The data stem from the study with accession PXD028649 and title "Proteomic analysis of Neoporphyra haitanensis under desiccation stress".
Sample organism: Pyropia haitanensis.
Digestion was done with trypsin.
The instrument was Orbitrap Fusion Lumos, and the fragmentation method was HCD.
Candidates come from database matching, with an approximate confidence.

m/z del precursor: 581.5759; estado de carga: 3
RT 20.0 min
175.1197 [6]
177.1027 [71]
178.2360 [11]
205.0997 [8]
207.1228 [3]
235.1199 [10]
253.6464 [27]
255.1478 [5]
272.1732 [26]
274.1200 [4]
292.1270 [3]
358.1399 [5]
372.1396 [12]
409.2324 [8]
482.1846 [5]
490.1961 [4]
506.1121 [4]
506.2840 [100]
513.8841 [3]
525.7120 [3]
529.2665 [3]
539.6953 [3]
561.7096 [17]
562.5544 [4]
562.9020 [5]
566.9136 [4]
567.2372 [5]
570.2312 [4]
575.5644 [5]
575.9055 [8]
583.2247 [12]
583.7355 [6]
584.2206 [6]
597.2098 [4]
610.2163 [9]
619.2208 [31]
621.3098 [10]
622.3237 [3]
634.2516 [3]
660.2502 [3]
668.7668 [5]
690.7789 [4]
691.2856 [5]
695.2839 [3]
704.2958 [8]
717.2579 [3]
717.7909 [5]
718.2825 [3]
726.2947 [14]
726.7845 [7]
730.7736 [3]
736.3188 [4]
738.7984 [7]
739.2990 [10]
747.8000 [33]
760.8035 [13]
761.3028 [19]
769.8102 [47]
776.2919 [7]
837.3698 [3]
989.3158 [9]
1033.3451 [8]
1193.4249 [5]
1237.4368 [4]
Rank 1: GFSANVEYTDDPHPR + a calcium ion in place of two protons (+37.947 Da) (site open), probability 90%
Ion assignments: y1 (175.12), a2 (177.10), b2 (205.10), internal PH-CO (207.12), internal PH (235.12), y4 2+ (253.65), y2-NH3 (255.15), y2 (272.17), b3-H2O (274.12), b3 (292.13), y3 (409.23), y4 (506.28), prec-H2O 3+ (575.56), prec-NH3 3+ (575.91), y9 2+ (584.22), y5 (621.31), y11 2+ (690.78), y11 2+ 13C (691.29), y12-NH3 2+ (717.79), y12 2+ (726.29), y13-H2O 2+ (760.80), y13-NH3 2+ (761.30), y13 2+ (769.81), b14-NH3 2+ (776.29), y7 (837.37), b11 (1237.44)